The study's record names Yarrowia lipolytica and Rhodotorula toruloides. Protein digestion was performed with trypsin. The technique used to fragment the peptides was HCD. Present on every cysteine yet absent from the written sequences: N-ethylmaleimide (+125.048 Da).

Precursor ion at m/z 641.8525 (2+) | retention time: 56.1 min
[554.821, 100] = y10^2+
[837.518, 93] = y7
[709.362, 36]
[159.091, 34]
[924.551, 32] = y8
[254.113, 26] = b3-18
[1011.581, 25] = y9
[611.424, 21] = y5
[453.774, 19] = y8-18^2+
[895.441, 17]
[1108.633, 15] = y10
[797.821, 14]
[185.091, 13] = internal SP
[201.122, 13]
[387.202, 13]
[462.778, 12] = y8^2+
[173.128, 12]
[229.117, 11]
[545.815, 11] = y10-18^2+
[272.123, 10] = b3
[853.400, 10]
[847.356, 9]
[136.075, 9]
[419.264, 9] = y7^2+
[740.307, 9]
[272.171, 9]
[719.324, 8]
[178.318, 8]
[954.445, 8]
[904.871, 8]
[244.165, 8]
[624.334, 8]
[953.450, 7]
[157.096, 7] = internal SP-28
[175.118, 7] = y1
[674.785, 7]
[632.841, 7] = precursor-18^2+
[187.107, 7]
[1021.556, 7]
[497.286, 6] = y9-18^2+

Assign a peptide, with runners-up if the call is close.
SSPSSPEPLLLR, probability 99%

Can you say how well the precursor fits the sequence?
Compared with the calculated m/z (641.8537), the error amounts to -1.9 ppm.

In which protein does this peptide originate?
Alpha-aminoadipate reductase (Rt10032_c12g4814, A0A511KK85, Rhodotorula toruloides), residues 135 to 146 (other genes whose proteins hold it: 2).